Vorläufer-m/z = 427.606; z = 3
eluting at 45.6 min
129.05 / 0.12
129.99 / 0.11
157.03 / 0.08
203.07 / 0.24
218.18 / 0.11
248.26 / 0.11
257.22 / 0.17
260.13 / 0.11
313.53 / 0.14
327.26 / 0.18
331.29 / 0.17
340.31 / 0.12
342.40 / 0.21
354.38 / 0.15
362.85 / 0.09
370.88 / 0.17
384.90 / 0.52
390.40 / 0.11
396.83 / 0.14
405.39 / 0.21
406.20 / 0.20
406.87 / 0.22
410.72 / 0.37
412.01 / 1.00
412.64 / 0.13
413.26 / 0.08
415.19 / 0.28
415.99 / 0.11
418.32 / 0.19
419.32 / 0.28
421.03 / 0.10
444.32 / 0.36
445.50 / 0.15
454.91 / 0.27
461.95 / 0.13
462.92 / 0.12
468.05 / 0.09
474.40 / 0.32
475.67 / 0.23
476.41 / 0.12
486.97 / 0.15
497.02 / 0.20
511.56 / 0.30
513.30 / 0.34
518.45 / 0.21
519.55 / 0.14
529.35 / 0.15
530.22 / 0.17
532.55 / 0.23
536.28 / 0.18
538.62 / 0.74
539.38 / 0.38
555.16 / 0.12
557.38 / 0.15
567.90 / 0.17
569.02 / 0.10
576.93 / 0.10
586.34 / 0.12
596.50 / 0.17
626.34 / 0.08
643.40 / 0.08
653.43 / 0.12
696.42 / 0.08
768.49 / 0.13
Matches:
* LRKDPNIIIAK	0.98
Chemical formula: C58H105N17O15 | Monoisotopic mass: 1279.7976 Da | Share of listed intensity explained: 23% | Neutral mass: 1279.796 Da
Matched peaks:
384.90	y7^2+
444.32	y4
513.30	b4
419.32	b7^2+
532.55	b9^2+
567.90	b10^2+
331.29	y3
257.22	b4^2+
445.50	y4 isotope
557.38	y5
768.49	y7
218.18	y2
362.85	b6^2+
696.42	a6

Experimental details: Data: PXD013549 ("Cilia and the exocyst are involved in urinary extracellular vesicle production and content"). The origin of the sample is Canis lupus familiaris. Sample conditions: strain: MDCK; material: extracellular vesicles from conditioned medium; medium: MEM with 5% exosome-depleted FBS; extract: ultracentrifugation pellet, tryptic digest. Protein cleavage by trypsin. Note that the instrument was LTQ Orbitrap Elite. Low-resolution MS/MS; allow 0.5 m/z on fragment masses.